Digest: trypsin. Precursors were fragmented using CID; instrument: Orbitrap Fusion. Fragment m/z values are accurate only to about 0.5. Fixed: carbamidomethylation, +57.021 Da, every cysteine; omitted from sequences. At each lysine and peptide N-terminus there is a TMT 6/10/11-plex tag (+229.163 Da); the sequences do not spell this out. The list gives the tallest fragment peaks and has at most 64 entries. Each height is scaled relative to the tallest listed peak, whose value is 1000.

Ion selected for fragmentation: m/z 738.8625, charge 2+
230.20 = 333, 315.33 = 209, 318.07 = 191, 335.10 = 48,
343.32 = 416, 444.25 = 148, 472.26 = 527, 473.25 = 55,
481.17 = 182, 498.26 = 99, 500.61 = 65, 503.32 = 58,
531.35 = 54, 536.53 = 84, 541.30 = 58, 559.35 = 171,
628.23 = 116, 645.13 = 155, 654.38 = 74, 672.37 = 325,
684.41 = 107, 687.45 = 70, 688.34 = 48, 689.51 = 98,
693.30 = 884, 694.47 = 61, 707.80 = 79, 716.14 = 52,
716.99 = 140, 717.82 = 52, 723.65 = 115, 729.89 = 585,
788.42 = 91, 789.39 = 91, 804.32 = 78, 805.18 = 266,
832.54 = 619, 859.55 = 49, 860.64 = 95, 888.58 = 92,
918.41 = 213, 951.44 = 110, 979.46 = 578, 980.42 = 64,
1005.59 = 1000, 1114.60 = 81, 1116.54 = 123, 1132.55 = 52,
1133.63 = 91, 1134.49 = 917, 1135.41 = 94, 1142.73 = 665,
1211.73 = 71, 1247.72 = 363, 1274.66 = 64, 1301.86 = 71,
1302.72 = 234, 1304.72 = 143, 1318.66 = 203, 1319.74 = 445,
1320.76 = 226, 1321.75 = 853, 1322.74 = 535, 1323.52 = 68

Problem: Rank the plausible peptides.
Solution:
1. LESLCFYCR - very strong

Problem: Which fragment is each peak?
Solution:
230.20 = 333 [?], 315.33 = 209 [a1], 318.07 = 191 [y2-NH3], 335.10 = 48 [y2],
343.32 = 416 [b1], 444.25 = 148 [a2], 472.26 = 527 [b2], 473.25 = 55 [b2 isotope],
481.17 = 182 [y3-NH3], 498.26 = 99 [y3], 500.61 = 65 [?], 503.32 = 58 [y7++],
531.35 = 54 [a3], 536.53 = 84 [?], 541.30 = 58 [b3-H2O], 559.35 = 171 [b3],
628.23 = 116 [y4-NH3], 645.13 = 155 [y4], 654.38 = 74 [b4-H2O], 672.37 = 325 [b4],
684.41 = 107 [?], 687.45 = 70 [?], 688.34 = 48 [?], 689.51 = 98 [?],
693.30 = 884 [?], 694.47 = 61 [?], 707.80 = 79 [?], 716.14 = 52 [?],
716.99 = 140 [?], 717.82 = 52 [?], 723.65 = 115 [?], 729.89 = 585 [precursor-H2O++],
788.42 = 91 [?], 789.39 = 91 [?], 804.32 = 78 [?], 805.18 = 266 [y5],
832.54 = 619 [b5], 859.55 = 49 [?], 860.64 = 95 [?], 888.58 = 92 [?],
918.41 = 213 [y6], 951.44 = 110 [?], 979.46 = 578 [b6], 980.42 = 64 [b6 isotope],
1005.59 = 1000 [y7], 1114.60 = 81 [a7], 1116.54 = 123 [y8-H2O], 1132.55 = 52 [?],
1133.63 = 91 [?], 1134.49 = 917 [y8], 1135.41 = 94 [y8 isotope], 1142.73 = 665 [b7],
1211.73 = 71 [?], 1247.72 = 363 [?], 1274.66 = 64 [a8], 1301.86 = 71 [?],
1302.72 = 234 [b8], 1304.72 = 143 [?], 1318.66 = 203 [?], 1319.74 = 445 [?],
1320.76 = 226 [?], 1321.75 = 853 [?], 1322.74 = 535 [?], 1323.52 = 68 [?]

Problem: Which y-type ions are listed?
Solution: y2, y3, y4, y5, y6, y7 and y8.

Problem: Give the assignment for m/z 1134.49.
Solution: m/z 1134.49 is labelled y8, which refers to the last 8 residues (ESLCFYCR), charge 1+.